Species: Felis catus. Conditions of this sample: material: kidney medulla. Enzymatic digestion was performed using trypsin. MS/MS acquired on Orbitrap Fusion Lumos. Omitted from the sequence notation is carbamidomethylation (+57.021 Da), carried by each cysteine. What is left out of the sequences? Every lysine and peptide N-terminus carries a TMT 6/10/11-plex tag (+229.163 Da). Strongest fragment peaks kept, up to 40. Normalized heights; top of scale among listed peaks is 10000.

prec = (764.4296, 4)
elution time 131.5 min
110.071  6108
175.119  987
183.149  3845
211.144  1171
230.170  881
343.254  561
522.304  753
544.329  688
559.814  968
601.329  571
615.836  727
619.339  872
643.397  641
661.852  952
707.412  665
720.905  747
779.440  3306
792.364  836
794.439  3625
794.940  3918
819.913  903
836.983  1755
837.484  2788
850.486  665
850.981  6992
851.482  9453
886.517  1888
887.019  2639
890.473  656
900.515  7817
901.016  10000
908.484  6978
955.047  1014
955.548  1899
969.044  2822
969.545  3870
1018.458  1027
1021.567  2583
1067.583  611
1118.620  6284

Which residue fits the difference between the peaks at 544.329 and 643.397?
Delta = 99.068; match: valine (V) (residue mass 99.068).

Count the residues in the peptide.
The peptide is 25 residues long.

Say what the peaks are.
ion	m/z
y1	175.119
y4	522.304
y7	779.440
y8	908.484
y9	1021.567
y10	1118.620
y10^2	559.814
b1	343.254
b3	544.329
b4	643.397
b9^2	615.836
b11^2	720.905
b12^2	794.439
b13^2	850.981
b14^2	900.515
b15^2	969.044
y8-H2O	890.473
y11-H2O^2	619.339
int. PL-CO	183.149
int. PL	211.144
immonium H	110.071
cleaved tag	230.170
b12^2+i	794.940
b13^2+i	851.482
b14^2+i	901.016
b15^2+i	969.545

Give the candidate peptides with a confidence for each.
LNSVQSSERPLFLVHPIEGSITVFR [very high]

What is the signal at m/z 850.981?
What appears at m/z 850.981 is b13^2, namely the first 13 residues (LNSVQSSERPLFL), charge 2+.